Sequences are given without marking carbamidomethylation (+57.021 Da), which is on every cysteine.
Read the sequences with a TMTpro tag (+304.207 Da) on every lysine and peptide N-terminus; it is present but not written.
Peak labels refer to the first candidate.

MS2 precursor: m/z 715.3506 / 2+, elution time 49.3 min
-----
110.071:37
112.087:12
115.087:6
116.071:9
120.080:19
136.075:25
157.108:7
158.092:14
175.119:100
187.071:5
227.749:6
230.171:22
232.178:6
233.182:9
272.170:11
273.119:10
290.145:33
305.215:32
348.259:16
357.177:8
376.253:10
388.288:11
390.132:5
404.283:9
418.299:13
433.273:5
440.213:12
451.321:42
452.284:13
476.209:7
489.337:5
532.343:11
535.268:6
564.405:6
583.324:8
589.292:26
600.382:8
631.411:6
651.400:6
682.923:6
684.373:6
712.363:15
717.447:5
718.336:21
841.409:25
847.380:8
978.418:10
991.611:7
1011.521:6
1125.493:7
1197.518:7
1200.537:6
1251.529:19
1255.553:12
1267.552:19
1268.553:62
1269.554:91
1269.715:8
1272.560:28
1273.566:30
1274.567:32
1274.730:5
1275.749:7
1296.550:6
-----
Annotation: 175.12 is y(1) +R | 290.15 is y(2) +D | 476.21 is y(4) +GE | 589.29 is y(5) +L | 718.34 is y(6) +E | 847.38 is y(7) +E | 978.42 is y(8) +M | 452.28 is b(1) +F | 583.32 is b(2) +M | 712.36 is b(3) +E | 841.41 is b(4) +E | 1011.52 is b(6) +LG | 157.11 is y(1)-H2O | 158.09 is y(1)-NH3 | 273.12 is y(2)-NH3 | 684.37 is a(3) | 390.13 is internal MEE | 112.09 is immonium R-NH3 | 120.08 is immonium F | 305.22 is cleaved tag
Candidate: FMEELGEDR
Confidence in the match: confident, 99%
Elemental formula: C55[13C]7H97N13[15N]2O21S
Calculated monoisotopic mass: 1428.6880 Da
Error: -0.9 ppm
Bonds covered: 8 of 8
Protein's organism: Homo sapiens
Precursor neutral mass: 1428.687 Da
Stretches of unproven order: none

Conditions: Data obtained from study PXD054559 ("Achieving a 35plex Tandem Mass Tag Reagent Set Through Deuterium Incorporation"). Sample: Homo sapiens. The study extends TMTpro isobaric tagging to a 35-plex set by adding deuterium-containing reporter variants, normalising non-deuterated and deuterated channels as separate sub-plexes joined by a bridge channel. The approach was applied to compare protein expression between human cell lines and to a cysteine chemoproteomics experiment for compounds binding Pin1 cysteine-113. Experimental condition: material: cells. Proteins were digested with trypsin. The data were collected using HCD fragmentation.